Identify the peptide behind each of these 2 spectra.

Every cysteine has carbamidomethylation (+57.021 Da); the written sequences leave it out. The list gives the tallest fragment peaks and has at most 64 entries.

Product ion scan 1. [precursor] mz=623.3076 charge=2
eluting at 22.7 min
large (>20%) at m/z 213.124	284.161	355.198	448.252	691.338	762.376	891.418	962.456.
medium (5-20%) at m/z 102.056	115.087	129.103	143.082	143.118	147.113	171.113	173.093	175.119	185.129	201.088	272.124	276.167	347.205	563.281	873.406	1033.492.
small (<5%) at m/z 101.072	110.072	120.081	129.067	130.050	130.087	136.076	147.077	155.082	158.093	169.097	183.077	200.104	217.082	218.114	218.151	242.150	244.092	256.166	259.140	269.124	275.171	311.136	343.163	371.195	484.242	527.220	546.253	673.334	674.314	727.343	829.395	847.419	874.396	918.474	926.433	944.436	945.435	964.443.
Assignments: 175.119 = y1, 276.167 = y2, 347.205 = y3, 448.252 = y4, 563.281 = y5, 691.338 = y6, 762.376 = y7, 891.418 = y8, 962.456 = y9, 1033.492 = y10, 213.124 = b2, 284.161 = b3, 355.198 = b4, 484.242 = b5, 158.093 = y1-17, 259.140 = y2-17, 546.253 = y5-17, 673.334 = y6-18, 674.314 = y6-17, 873.406 = y8-18, 874.396 = y8-17, 944.436 = y9-18, 945.435 = y9-17, 185.129 = a2, 256.166 = a3, 115.087 = internal-AA-28, 143.082 = internal-AA, 143.118 = internal-VA-28, 155.082 = internal-TA-18, 171.113 = internal-VA, 173.093 = internal-TA, 183.077 = internal-AE-18, 200.104 = internal-AQ, 201.088 = internal-AE, 217.082 = internal-DT, 242.150 = internal-VAA, 244.092 = internal-QD, 272.124 = internal-AAE, 343.163 = internal-AAEA, 371.195 = internal-VAAE, 101.072 = Q immonium, 102.056 = E immonium
Potential peptides:
- (ac)-AVAAEAQDTATR 0.99
Elemental formula: C50H84N16O21
Mass error: +0.8 ppm
Protein match: Laminin subunit alpha-5 (LAMA5, O15230)
Observed mass: 1244.601 Da

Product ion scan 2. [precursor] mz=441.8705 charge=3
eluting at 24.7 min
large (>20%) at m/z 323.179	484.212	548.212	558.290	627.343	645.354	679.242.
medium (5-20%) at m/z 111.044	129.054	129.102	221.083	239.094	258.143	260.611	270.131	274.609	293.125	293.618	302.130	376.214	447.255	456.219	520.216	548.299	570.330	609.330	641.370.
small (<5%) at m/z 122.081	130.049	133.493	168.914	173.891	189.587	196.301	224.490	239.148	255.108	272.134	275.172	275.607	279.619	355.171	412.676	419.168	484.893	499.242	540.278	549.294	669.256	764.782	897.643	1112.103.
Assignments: 275.172 = y2, 376.214 = y3, 447.255 = y4, 548.299 = y5, 645.354 = y6, 323.179 = y6(2+), 272.134 = b2, 419.168 = b3, 548.212 = b4, 274.609 = b4(2+), 679.242 = b5, 129.102 = y1-18, 258.143 = y2-17, 627.343 = y6-18, 255.108 = b2-17, 355.171 = b3-64, 484.212 = b4-64, 520.216 = a4
Potential peptides:
- DRM(ox)EMPTATQK 0.99
Elemental formula: C52H90N16O20S2
Mass error: -4.7 ppm
Protein match: Ropporin-1-like protein (ROPN1L, Q96C74)
Observed mass: 1322.590 Da

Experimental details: Source organism: Homo sapiens. Proteolysis: trypsin. Fragmentation type: HCD.